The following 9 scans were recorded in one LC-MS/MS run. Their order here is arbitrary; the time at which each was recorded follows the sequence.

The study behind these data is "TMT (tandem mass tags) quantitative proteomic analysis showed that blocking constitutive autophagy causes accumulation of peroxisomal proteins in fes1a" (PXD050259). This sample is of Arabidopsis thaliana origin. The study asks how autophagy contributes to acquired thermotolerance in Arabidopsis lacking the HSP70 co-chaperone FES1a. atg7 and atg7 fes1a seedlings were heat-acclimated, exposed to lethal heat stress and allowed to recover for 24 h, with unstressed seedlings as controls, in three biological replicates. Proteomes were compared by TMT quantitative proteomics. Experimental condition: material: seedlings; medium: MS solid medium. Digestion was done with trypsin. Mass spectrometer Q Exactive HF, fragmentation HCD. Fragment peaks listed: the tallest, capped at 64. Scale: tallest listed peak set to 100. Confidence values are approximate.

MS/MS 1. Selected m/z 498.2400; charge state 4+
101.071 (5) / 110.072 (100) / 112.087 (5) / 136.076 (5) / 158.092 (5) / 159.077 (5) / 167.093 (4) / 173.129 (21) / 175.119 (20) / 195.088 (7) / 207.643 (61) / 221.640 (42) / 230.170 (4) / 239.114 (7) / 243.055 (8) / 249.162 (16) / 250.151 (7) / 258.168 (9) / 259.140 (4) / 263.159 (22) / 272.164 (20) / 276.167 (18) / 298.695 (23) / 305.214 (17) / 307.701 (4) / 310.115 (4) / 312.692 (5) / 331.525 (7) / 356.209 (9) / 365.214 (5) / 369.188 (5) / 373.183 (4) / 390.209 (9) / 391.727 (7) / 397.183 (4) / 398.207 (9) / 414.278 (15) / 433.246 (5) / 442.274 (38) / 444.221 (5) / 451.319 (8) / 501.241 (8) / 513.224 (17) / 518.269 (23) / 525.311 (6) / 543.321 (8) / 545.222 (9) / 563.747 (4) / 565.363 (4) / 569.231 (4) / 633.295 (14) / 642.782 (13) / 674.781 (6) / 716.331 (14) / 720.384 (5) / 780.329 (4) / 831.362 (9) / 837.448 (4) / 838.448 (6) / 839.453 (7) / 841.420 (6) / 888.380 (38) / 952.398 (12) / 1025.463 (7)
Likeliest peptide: [TMTpro]-HTVSATHGDM[Oxidation]DQNTR (high)
Labelled peaks:
101.071 (5) [immonium Q] / 110.072 (100) [immonium H] / 112.087 (5) [immonium R-NH3] / 136.076 (5) [?] / 158.092 (5) [y1-NH3] / 159.077 (5) [internal-SA] / 167.093 (4) [internal-HG-CO] / 173.129 (21) [?] / 175.119 (20) [y1] / 195.088 (7) [internal-HG] / 207.643 (61) [?] / 221.640 (42) [b1²⁺] / 230.170 (4) [?] / 239.114 (7) [internal-TH] / 243.055 (8) [?] / 249.162 (16) [?] / 250.151 (7) [?] / 258.168 (9) [?] / 259.140 (4) [y2-NH3] / 263.159 (22) [b2-H2O²⁺] / 272.164 (20) [b2²⁺] / 276.167 (18) [y2] / 298.695 (23) [?] / 305.214 (17) [tag ion] / 307.701 (4) [?] / 310.115 (4) [internal-HGD] / 312.692 (5) [b3-H2O²⁺] / 331.525 (7) [?] / 356.209 (9) [b4-H2O²⁺] / 365.214 (5) [b4²⁺] / 369.188 (5) [?] / 373.183 (4) [y3-NH3] / 390.209 (9) [y3] / 391.727 (7) [b5-H2O²⁺] / 397.183 (4) [internal-SATH] / 398.207 (9) [?] / 414.278 (15) [a1] / 433.246 (5) [?] / 442.274 (38) [b1] / 444.221 (5) [?] / 451.319 (8) [?] / 501.241 (8) [y4-NH3] / 513.224 (17) [y9-CH4SO²⁺] / 518.269 (23) [y4] / 525.311 (6) [b2-H2O] / 543.321 (8) [b2] / 545.222 (9) [y9²⁺] / 563.747 (4) [?] / 565.363 (4) [?] / 569.231 (4) [?] / 633.295 (14) [y5] / 642.782 (13) [y12-CH4SO²⁺] / 674.781 (6) [y12²⁺] / 716.331 (14) [y6-CH4SO] / 720.384 (5) [?] / 780.329 (4) [y6] / 831.362 (9) [y7-CH4SO] / 837.448 (4) [?] / 838.448 (6) [?] / 839.453 (7) [?] / 841.420 (6) [?] / 888.380 (38) [y8-CH4SO] / 952.398 (12) [?] / 1025.463 (7) [?]
RT: 10.6 min

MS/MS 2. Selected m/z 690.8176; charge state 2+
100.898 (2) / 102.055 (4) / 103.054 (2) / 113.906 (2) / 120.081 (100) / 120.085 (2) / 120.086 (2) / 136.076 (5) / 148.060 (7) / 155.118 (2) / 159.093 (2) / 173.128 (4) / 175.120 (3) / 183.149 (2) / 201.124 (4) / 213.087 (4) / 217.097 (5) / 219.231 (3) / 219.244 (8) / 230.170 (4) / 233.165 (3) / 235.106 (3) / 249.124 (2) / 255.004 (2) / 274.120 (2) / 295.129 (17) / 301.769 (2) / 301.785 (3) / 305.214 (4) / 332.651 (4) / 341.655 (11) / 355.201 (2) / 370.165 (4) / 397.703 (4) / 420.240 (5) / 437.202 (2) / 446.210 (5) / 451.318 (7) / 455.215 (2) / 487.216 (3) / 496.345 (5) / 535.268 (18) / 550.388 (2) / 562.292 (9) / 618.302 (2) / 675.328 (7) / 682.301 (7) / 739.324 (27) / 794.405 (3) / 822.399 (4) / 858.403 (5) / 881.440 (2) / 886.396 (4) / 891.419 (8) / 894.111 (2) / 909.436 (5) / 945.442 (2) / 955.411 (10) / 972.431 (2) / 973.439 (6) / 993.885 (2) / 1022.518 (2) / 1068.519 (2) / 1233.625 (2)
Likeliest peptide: [TMTpro]-DDM[Oxidation]GFSLFE (high)
Labelled peaks:
100.898 (2) [?] / 102.055 (4) [immonium E] / 103.054 (2) [?] / 113.906 (2) [?] / 120.081 (100) [immonium F] / 120.085 (2) [?] / 120.086 (2) [?] / 136.076 (5) [?] / 148.060 (7) [y1] / 155.118 (2) [?] / 159.093 (2) [?] / 173.128 (4) [internal-SL-CO] / 175.120 (3) [?] / 183.149 (2) [?] / 201.124 (4) [internal-SL] / 213.087 (4) [?] / 217.097 (5) [internal-FS-H2O] / 219.231 (3) [?] / 219.244 (8) [?] / 230.170 (4) [?] / 233.165 (3) [?] / 235.106 (3) [internal-FS] / 249.124 (2) [?] / 255.004 (2) [?] / 274.120 (2) [?] / 295.129 (17) [y2] / 301.769 (2) [?] / 301.785 (3) [?] / 305.214 (4) [tag ion] / 332.651 (4) [?] / 341.655 (11) [?] / 355.201 (2) [?] / 370.165 (4) [?] / 397.703 (4) [?] / 420.240 (5) [b1] / 437.202 (2) [?] / 446.210 (5) [?] / 451.318 (7) [?] / 455.215 (2) [?] / 487.216 (3) [?] / 496.345 (5) [?] / 535.268 (18) [b2] / 550.388 (2) [?] / 562.292 (9) [?] / 618.302 (2) [b3-CH4SO] / 675.328 (7) [b4-CH4SO] / 682.301 (7) [b3] / 739.324 (27) [b4] / 794.405 (3) [?] / 822.399 (4) [b5-CH4SO] / 858.403 (5) [a5] / 881.440 (2) [?] / 886.396 (4) [b5] / 891.419 (8) [?] / 894.111 (2) [?] / 909.436 (5) [?] / 945.442 (2) [?] / 955.411 (10) [b6-H2O] / 972.431 (2) [?] / 973.439 (6) [?] / 993.885 (2) [?] / 1022.518 (2) [b7-CH4SO] / 1068.519 (2) [?] / 1233.625 (2) [?]
RT: 78.5 min

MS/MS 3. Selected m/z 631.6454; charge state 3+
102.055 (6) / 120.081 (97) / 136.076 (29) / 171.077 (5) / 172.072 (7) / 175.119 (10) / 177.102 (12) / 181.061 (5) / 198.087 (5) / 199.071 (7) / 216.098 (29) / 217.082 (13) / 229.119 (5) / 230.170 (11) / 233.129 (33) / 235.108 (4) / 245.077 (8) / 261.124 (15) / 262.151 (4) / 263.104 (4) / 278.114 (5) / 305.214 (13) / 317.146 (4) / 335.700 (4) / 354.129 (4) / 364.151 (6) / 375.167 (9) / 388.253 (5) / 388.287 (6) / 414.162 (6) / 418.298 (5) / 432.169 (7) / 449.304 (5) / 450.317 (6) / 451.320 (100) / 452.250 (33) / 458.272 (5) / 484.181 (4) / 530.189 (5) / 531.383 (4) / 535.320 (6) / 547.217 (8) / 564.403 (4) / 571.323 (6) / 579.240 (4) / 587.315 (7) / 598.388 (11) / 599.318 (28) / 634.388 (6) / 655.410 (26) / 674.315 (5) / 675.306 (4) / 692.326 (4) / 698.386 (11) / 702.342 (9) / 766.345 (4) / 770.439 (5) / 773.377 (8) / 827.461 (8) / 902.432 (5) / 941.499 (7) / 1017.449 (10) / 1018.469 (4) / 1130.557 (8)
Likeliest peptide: TNTDFLPYNGDGFK[TMTpro] (fairly high)
Labelled peaks:
102.055 (6) [?] / 120.081 (97) [immonium F] / 136.076 (29) [immonium Y] / 171.077 (5) [?] / 172.072 (7) [internal-NG] / 175.119 (10) [?] / 177.102 (12) [?] / 181.061 (5) [?] / 198.087 (5) [b2-H2O] / 199.071 (7) [b2-NH3] / 216.098 (29) [b2] / 217.082 (13) [internal-TD] / 229.119 (5) [?] / 230.170 (11) [?] / 233.129 (33) [internal-PY-CO] / 235.108 (4) [internal-DF-CO] / 245.077 (8) [?] / 261.124 (15) [internal-PY] / 262.151 (4) [?] / 263.104 (4) [internal-DF] / 278.114 (5) [internal-YN] / 305.214 (13) [tag ion] / 317.146 (4) [b3] / 335.700 (4) [?] / 354.129 (4) [?] / 364.151 (6) [internal-TDF] / 375.167 (9) [internal-PYN] / 388.253 (5) [?] / 388.287 (6) [?] / 414.162 (6) [b4-H2O] / 418.298 (5) [?] / 432.169 (7) [b4] / 449.304 (5) [?] / 450.317 (6) [?] / 451.320 (100) [y1] / 452.250 (33) [?] / 458.272 (5) [?] / 484.181 (4) [?] / 530.189 (5) [?] / 531.383 (4) [?] / 535.320 (6) [?] / 547.217 (8) [internal-PYNGD] / 564.403 (4) [?] / 571.323 (6) [?] / 579.240 (4) [b5] / 587.315 (7) [?] / 598.388 (11) [y2] / 599.318 (28) [?] / 634.388 (6) [?] / 655.410 (26) [y3] / 674.315 (5) [b6-H2O] / 675.306 (4) [?] / 692.326 (4) [b6] / 698.386 (11) [?] / 702.342 (9) [?] / 766.345 (4) [?] / 770.439 (5) [y4] / 773.377 (8) [?] / 827.461 (8) [y5] / 902.432 (5) [?] / 941.499 (7) [y6] / 1017.449 (10) [?] / 1018.469 (4) [?] / 1130.557 (8) [?]
RT: 72.1 min

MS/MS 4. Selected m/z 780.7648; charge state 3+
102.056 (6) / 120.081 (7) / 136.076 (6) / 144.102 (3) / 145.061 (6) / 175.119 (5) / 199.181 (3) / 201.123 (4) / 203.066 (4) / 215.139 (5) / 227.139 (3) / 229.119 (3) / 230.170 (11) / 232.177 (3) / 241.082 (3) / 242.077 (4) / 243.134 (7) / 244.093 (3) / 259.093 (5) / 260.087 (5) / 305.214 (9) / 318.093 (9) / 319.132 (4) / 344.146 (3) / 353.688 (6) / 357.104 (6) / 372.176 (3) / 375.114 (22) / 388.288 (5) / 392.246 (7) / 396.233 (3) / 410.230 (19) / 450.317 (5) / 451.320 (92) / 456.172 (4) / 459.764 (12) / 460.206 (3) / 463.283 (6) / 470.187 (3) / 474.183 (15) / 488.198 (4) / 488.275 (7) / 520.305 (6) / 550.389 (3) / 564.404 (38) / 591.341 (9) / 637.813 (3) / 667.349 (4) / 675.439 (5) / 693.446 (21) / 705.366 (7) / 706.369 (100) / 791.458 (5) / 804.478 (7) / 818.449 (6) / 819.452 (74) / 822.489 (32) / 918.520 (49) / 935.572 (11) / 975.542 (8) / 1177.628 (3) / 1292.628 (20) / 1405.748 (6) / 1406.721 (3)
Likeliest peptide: [TMTpro]-SAGADIVGSDDLIEQ[Deamidated]IK[TMTpro] (high)
Labelled peaks:
102.056 (6) [immonium E] / 120.081 (7) [?] / 136.076 (6) [?] / 144.102 (3) [?] / 145.061 (6) [internal-GS] / 175.119 (5) [?] / 199.181 (3) [?] / 201.123 (4) [internal-DI-CO] / 203.066 (4) [internal-SD] / 215.139 (5) [internal-IE-CO] / 227.139 (3) [?] / 229.119 (3) [internal-DI] / 230.170 (11) [?] / 232.177 (3) [?] / 241.082 (3) [internal-EQ[Deamidated]-H2O] / 242.077 (4) [internal-GSD-H2O] / 243.134 (7) [internal-IE] / 244.093 (3) [internal-GAD] / 259.093 (5) [internal-EQ[Deamidated]] / 260.087 (5) [internal-GSD] / 305.214 (9) [tag ion] / 318.093 (9) [internal-SDD] / 319.132 (4) [?] / 344.146 (3) [internal-DDL] / 353.688 (6) [?] / 357.104 (6) [?] / 372.176 (3) [internal-IEQ[Deamidated]] / 375.114 (22) [internal-GSDD] / 388.288 (5) [?] / 392.246 (7) [b1] / 396.233 (3) [?] / 410.230 (19) [?] / 450.317 (5) [?] / 451.320 (92) [y1] / 456.172 (4) [?] / 459.764 (12) [?] / 460.206 (3) [?] / 463.283 (6) [b2] / 470.187 (3) [?] / 474.183 (15) [?] / 488.198 (4) [?] / 488.275 (7) [?] / 520.305 (6) [b3] / 550.389 (3) [?] / 564.404 (38) [y2] / 591.341 (9) [b4] / 637.813 (3) [?] / 667.349 (4) [?] / 675.439 (5) [y3-H2O] / 693.446 (21) [y3] / 705.366 (7) [?] / 706.369 (100) [b5] / 791.458 (5) [a6] / 804.478 (7) [y4-H2O] / 818.449 (6) [?] / 819.452 (74) [b6] / 822.489 (32) [y4] / 918.520 (49) [b7] / 935.572 (11) [y5] / 975.542 (8) [b8] / 1177.628 (3) [?] / 1292.628 (20) [b11] / 1405.748 (6) [y10-NH3] / 1406.721 (3) [?]
RT: 76.2 min

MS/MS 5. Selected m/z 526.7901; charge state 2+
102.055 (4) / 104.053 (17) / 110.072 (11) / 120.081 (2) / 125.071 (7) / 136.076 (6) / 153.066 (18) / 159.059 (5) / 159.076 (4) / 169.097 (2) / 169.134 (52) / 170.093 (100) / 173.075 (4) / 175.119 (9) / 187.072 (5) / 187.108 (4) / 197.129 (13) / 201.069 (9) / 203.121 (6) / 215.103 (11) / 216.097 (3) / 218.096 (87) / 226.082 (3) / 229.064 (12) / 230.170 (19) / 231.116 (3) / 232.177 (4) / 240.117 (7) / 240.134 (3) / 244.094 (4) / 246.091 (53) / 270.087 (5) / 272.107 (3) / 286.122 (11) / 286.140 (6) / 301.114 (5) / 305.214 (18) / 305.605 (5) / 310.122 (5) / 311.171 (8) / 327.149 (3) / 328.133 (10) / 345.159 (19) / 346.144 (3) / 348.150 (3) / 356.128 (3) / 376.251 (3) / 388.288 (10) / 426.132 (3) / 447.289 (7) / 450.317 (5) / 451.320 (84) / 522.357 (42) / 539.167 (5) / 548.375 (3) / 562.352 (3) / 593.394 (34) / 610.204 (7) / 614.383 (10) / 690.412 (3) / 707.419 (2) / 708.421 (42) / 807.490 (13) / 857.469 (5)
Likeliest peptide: NMVDAAK[TMTpro] (high)
Labelled peaks:
102.055 (4) [?] / 104.053 (17) [immonium M] / 110.072 (11) [?] / 120.081 (2) [?] / 125.071 (7) [?] / 136.076 (6) [?] / 153.066 (18) [?] / 159.059 (5) [?] / 159.076 (4) [internal-DA-CO] / 169.097 (2) [?] / 169.134 (52) [?] / 170.093 (100) [?] / 173.075 (4) [?] / 175.119 (9) [?] / 187.072 (5) [internal-DA] / 187.108 (4) [internal-VD-CO] / 197.129 (13) [?] / 201.069 (9) [?] / 203.121 (6) [internal-MV-CO] / 215.103 (11) [internal-VD] / 216.097 (3) [?] / 218.096 (87) [a2] / 226.082 (3) [?] / 229.064 (12) [b2-NH3] / 230.170 (19) [?] / 231.116 (3) [internal-MV] / 232.177 (4) [?] / 240.117 (7) [?] / 240.134 (3) [?] / 244.094 (4) [?] / 246.091 (53) [b2] / 270.087 (5) [?] / 272.107 (3) [?] / 286.122 (11) [?] / 286.140 (6) [internal-VDA] / 301.114 (5) [?] / 305.214 (18) [tag ion] / 305.605 (5) [?] / 310.122 (5) [?] / 311.171 (8) [?] / 327.149 (3) [b3-H2O] / 328.133 (10) [b3-NH3] / 345.159 (19) [b3] / 346.144 (3) [internal-MVD] / 348.150 (3) [?] / 356.128 (3) [?] / 376.251 (3) [?] / 388.288 (10) [?] / 426.132 (3) [?] / 447.289 (7) [?] / 450.317 (5) [?] / 451.320 (84) [y1] / 522.357 (42) [y2] / 539.167 (5) [?] / 548.375 (3) [?] / 562.352 (3) [?] / 593.394 (34) [y3] / 610.204 (7) [?] / 614.383 (10) [?] / 690.412 (3) [y4-H2O] / 707.419 (2) [?] / 708.421 (42) [y4] / 807.490 (13) [y5] / 857.469 (5) [?]
RT: 28.6 min

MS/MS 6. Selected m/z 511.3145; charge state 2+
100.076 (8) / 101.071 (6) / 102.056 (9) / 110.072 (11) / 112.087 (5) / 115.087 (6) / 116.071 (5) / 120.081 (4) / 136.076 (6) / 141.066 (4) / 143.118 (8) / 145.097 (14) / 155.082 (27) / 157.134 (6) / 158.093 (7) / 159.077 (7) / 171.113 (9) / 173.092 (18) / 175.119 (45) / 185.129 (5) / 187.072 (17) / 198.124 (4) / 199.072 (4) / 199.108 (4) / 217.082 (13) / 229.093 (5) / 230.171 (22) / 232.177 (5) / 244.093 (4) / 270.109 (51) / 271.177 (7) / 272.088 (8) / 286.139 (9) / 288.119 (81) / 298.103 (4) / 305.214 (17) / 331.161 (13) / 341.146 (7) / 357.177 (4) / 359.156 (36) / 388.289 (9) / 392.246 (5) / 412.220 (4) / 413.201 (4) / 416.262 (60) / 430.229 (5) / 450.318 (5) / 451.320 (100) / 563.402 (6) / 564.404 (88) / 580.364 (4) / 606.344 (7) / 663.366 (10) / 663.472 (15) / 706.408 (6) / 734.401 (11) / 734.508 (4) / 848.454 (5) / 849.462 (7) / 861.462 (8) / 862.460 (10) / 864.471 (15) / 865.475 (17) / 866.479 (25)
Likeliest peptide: ATDAVIK[TMTpro] (fairly high)
Labelled peaks:
100.076 (8) [?] / 101.071 (6) [?] / 102.056 (9) [?] / 110.072 (11) [?] / 112.087 (5) [?] / 115.087 (6) [?] / 116.071 (5) [?] / 120.081 (4) [?] / 136.076 (6) [?] / 141.066 (4) [?] / 143.118 (8) [internal-AV-CO] / 145.097 (14) [a2] / 155.082 (27) [b2-H2O] / 157.134 (6) [?] / 158.093 (7) [?] / 159.077 (7) [internal-DA-CO] / 171.113 (9) [internal-AV] / 173.092 (18) [b2] / 175.119 (45) [?] / 185.129 (5) [?] / 187.072 (17) [internal-DA] / 198.124 (4) [?] / 199.072 (4) [internal-TD-H2O] / 199.108 (4) [?] / 217.082 (13) [internal-TD] / 229.093 (5) [?] / 230.171 (22) [?] / 232.177 (5) [?] / 244.093 (4) [?] / 270.109 (51) [b3-H2O] / 271.177 (7) [?] / 272.088 (8) [?] / 286.139 (9) [internal-DAV] / 288.119 (81) [b3] / 298.103 (4) [?] / 305.214 (17) [tag ion] / 331.161 (13) [a4] / 341.146 (7) [b4-H2O] / 357.177 (4) [?] / 359.156 (36) [b4] / 388.289 (9) [?] / 392.246 (5) [?] / 412.220 (4) [?] / 413.201 (4) [?] / 416.262 (60) [?] / 430.229 (5) [?] / 450.318 (5) [?] / 451.320 (100) [y1] / 563.402 (6) [?] / 564.404 (88) [y2] / 580.364 (4) [?] / 606.344 (7) [?] / 663.366 (10) [?] / 663.472 (15) [y3] / 706.408 (6) [?] / 734.401 (11) [?] / 734.508 (4) [y4] / 848.454 (5) [?] / 849.462 (7) [?] / 861.462 (8) [?] / 862.460 (10) [?] / 864.471 (15) [?] / 865.475 (17) [?] / 866.479 (25) [?]
RT: 28.9 min

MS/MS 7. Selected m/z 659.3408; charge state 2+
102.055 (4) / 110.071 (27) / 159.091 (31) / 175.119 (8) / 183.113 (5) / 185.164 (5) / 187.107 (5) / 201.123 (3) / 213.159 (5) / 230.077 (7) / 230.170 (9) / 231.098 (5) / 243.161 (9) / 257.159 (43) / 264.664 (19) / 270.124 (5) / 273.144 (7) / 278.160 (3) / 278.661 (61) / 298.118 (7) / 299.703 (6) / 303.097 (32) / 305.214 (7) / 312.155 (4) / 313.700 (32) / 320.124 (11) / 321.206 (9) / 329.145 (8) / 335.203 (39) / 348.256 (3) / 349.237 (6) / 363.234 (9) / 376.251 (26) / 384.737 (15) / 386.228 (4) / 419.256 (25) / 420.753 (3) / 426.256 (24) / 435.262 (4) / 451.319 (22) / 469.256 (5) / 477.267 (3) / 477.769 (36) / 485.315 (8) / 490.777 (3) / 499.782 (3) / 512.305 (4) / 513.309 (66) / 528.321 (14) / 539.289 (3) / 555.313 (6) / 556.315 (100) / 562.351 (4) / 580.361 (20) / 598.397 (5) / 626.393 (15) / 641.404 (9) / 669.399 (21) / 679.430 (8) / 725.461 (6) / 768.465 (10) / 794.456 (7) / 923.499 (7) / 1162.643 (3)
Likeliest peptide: [TMTpro]-NHIVTEWD (high)
Labelled peaks:
102.055 (4) [immonium E] / 110.071 (27) [immonium H] / 159.091 (31) [immonium W] / 175.119 (8) [?] / 183.113 (5) [?] / 185.164 (5) [?] / 187.107 (5) [?] / 201.123 (3) [?] / 213.159 (5) [?] / 230.077 (7) [?] / 230.170 (9) [?] / 231.098 (5) [?] / 243.161 (9) [?] / 257.159 (43) [?] / 264.664 (19) [?] / 270.124 (5) [?] / 273.144 (7) [?] / 278.160 (3) [?] / 278.661 (61) [?] / 298.118 (7) [?] / 299.703 (6) [?] / 303.097 (32) [?] / 305.214 (7) [tag ion] / 312.155 (4) [?] / 313.700 (32) [?] / 320.124 (11) [y2] / 321.206 (9) [?] / 329.145 (8) [?] / 335.203 (39) [?] / 348.256 (3) [?] / 349.237 (6) [?] / 363.234 (9) [?] / 376.251 (26) [?] / 384.737 (15) [b4²⁺] / 386.228 (4) [?] / 419.256 (25) [b1] / 420.753 (3) [?] / 426.256 (24) [b5-H2O²⁺] / 435.262 (4) [b5²⁺] / 451.319 (22) [?] / 469.256 (5) [?] / 477.267 (3) [?] / 477.769 (36) [?] / 485.315 (8) [?] / 490.777 (3) [b6-H2O²⁺] / 499.782 (3) [b6²⁺] / 512.305 (4) [?] / 513.309 (66) [?] / 528.321 (14) [a2] / 539.289 (3) [b2-NH3] / 555.313 (6) [?] / 556.315 (100) [b2] / 562.351 (4) [?] / 580.361 (20) [?] / 598.397 (5) [?] / 626.393 (15) [?] / 641.404 (9) [a3] / 669.399 (21) [b3] / 679.430 (8) [?] / 725.461 (6) [?] / 768.465 (10) [b4] / 794.456 (7) [?] / 923.499 (7) [?] / 1162.643 (3) [?]
RT: 54.5 min

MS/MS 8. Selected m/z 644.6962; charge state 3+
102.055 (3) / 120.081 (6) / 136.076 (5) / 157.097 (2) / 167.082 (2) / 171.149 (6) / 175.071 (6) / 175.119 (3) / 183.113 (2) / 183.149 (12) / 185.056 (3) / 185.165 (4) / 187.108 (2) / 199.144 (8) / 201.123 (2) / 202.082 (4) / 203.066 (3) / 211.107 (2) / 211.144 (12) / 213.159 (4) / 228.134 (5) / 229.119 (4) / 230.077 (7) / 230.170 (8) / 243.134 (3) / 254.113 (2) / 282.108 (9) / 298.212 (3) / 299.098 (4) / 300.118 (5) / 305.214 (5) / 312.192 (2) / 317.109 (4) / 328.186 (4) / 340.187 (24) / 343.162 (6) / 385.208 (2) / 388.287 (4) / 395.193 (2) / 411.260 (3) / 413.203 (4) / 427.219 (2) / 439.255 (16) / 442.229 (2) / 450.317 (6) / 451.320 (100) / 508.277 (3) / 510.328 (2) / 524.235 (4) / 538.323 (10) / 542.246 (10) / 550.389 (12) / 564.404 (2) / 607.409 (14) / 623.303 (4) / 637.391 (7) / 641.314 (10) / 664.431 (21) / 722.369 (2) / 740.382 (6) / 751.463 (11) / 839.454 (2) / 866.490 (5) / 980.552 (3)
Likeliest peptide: DSPLEVVVLNDSGGVK[TMTpro] (fairly high)
Labelled peaks:
102.055 (3) [immonium E] / 120.081 (6) [?] / 136.076 (5) [?] / 157.097 (2) [internal-GV] / 167.082 (2) [?] / 171.149 (6) [internal-VV-CO] / 175.071 (6) [a2] / 175.119 (3) [?] / 183.113 (2) [?] / 183.149 (12) [internal-PL-CO] / 185.056 (3) [b2-H2O] / 185.165 (4) [internal-VL-CO] / 187.108 (2) [?] / 199.144 (8) [internal-VV] / 201.123 (2) [internal-EV-CO] / 202.082 (4) [internal-SGG] / 203.066 (3) [b2] / 211.107 (2) [internal-EV-H2O] / 211.144 (12) [internal-PL] / 213.159 (4) [internal-VL] / 228.134 (5) [internal-LN] / 229.119 (4) [internal-EV] / 230.077 (7) [internal-ND] / 230.170 (8) [?] / 243.134 (3) [internal-LE] / 254.113 (2) [?] / 282.108 (9) [b3-H2O] / 298.212 (3) [internal-VVV] / 299.098 (4) [internal-NDS-H2O] / 300.118 (5) [b3] / 305.214 (5) [tag ion] / 312.192 (2) [?] / 317.109 (4) [internal-NDS] / 328.186 (4) [internal-EVV] / 340.187 (24) [internal-PLE] / 343.162 (6) [internal-LND] / 385.208 (2) [a4] / 388.287 (4) [?] / 395.193 (2) [b4-H2O] / 411.260 (3) [?] / 413.203 (4) [b4] / 427.219 (2) [internal-SPLE] / 439.255 (16) [internal-PLEV] / 442.229 (2) [internal-VLND] / 450.317 (6) [?] / 451.320 (100) [y1] / 508.277 (3) [?] / 510.328 (2) [?] / 524.235 (4) [b5-H2O] / 538.323 (10) [internal-PLEVV] / 542.246 (10) [b5] / 550.389 (12) [y2] / 564.404 (2) [?] / 607.409 (14) [y3] / 623.303 (4) [b6-H2O] / 637.391 (7) [internal-PLEVVV] / 641.314 (10) [b6] / 664.431 (21) [y4] / 722.369 (2) [b7-H2O] / 740.382 (6) [b7] / 751.463 (11) [y5] / 839.454 (2) [b8] / 866.490 (5) [y6] / 980.552 (3) [?]
RT: 75.6 min

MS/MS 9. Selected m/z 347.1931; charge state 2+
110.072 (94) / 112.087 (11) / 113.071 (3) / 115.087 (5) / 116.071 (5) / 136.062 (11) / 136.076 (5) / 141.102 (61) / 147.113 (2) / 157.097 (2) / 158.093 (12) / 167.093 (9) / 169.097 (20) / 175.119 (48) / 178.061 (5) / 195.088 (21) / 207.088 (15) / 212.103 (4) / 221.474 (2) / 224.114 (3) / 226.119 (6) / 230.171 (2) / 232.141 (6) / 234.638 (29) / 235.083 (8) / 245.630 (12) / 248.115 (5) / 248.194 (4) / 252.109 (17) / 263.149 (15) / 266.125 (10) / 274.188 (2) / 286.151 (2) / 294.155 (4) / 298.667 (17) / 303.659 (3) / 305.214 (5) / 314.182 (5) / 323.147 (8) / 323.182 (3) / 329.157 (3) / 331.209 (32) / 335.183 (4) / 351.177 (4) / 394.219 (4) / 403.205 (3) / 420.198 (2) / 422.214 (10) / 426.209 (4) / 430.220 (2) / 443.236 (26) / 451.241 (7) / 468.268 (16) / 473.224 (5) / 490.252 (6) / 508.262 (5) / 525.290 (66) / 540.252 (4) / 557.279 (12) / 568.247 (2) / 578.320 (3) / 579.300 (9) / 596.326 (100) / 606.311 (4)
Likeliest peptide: PAGHGVR (high)
Labelled peaks:
110.072 (94) [immonium H] / 112.087 (11) [immonium R-NH3] / 113.071 (3) [?] / 115.087 (5) [?] / 116.071 (5) [?] / 136.062 (11) [?] / 136.076 (5) [?] / 141.102 (61) [a2] / 147.113 (2) [?] / 157.097 (2) [internal-GV] / 158.093 (12) [y1-NH3] / 167.093 (9) [internal-GH-CO] / 169.097 (20) [b2] / 175.119 (48) [y1] / 178.061 (5) [?] / 195.088 (21) [internal-GH] / 207.088 (15) [?] / 212.103 (4) [?] / 221.474 (2) [?] / 224.114 (3) [?] / 226.119 (6) [b3] / 230.171 (2) [?] / 232.141 (6) [?] / 234.638 (29) [y4²⁺] / 235.083 (8) [?] / 245.630 (12) [?] / 248.115 (5) [?] / 248.194 (4) [?] / 252.109 (17) [internal-GHG] / 263.149 (15) [y5²⁺] / 266.125 (10) [internal-AGH] / 274.188 (2) [y2] / 286.151 (2) [?] / 294.155 (4) [internal-HGV] / 298.667 (17) [y6²⁺] / 303.659 (3) [?] / 305.214 (5) [?] / 314.182 (5) [y3-NH3] / 323.147 (8) [internal-AGHG] / 323.182 (3) [?] / 329.157 (3) [?] / 331.209 (32) [y3] / 335.183 (4) [?] / 351.177 (4) [internal-GHGV] / 394.219 (4) [?] / 403.205 (3) [?] / 420.198 (2) [b5] / 422.214 (10) [?] / 426.209 (4) [?] / 430.220 (2) [?] / 443.236 (26) [?] / 451.241 (7) [y4-NH3] / 468.268 (16) [y4] / 473.224 (5) [?] / 490.252 (6) [?] / 508.262 (5) [y5-NH3] / 525.290 (66) [y5] / 540.252 (4) [?] / 557.279 (12) [?] / 568.247 (2) [?] / 578.320 (3) [?] / 579.300 (9) [y6-NH3] / 596.326 (100) [y6] / 606.311 (4) [?]
RT: 8.1 min